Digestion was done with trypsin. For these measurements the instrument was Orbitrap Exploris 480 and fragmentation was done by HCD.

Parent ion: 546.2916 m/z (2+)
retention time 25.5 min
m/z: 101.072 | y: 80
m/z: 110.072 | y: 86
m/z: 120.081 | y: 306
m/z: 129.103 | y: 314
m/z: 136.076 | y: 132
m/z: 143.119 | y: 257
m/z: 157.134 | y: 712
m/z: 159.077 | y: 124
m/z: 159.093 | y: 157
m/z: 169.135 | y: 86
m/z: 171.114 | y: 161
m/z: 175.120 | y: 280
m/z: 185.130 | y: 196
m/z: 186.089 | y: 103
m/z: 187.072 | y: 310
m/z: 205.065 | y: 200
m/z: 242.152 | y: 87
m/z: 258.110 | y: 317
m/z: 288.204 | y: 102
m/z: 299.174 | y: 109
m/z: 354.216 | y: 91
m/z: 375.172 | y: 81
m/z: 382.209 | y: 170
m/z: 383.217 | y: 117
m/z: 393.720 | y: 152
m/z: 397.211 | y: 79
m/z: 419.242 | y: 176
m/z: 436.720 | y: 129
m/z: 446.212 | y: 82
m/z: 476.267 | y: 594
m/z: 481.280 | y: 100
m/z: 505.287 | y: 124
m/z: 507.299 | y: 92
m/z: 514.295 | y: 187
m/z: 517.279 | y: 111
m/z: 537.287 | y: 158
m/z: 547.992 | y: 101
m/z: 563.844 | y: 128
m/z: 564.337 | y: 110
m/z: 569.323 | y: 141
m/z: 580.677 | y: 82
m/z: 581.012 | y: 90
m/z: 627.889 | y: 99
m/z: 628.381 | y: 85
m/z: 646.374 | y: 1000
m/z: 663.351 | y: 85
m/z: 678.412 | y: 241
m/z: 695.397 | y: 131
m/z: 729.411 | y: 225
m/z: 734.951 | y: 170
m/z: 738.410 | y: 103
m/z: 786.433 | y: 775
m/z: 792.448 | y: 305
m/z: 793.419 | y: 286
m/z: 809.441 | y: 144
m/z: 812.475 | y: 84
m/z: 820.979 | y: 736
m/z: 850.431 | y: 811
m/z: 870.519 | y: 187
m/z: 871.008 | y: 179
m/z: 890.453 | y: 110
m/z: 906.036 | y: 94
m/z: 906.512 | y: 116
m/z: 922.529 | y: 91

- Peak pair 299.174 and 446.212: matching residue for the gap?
  For a gap of 147.038, the match is methionine (M) with oxidation, with residue mass 147.035.

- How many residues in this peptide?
  The peptide has 11 residues.

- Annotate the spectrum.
  101.07	a2
175.12	y1
242.15	b3
288.20	y2
299.17	b4
375.17	int GLGM[Oxidation]
382.21	b5-CH4SO
397.21	y7²⁺
419.24	y3
446.21	b5
476.27	y4
481.28	b6-CH4SO
514.30	precursor-CH4SO²⁺
537.29	precursor-H2O²⁺
646.37	y6
729.41	y7-CH4SO
786.43	y8-CH4SO
793.42	y7
850.43	y8

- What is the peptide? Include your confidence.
  AGLGM[Oxidation]VAGMLR
P(correct): 0.99
Also possible: none found

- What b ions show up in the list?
  b3, b4 and b5.

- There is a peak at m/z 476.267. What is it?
  m/z 476.267 = y4; the last 4 residues (GMLR), charge 1+.

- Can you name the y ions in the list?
  y1, y2, y3, y4, y6, y7 and y8.

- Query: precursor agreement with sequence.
  +5.4 ppm, based on a calculated m/z of 546.2886.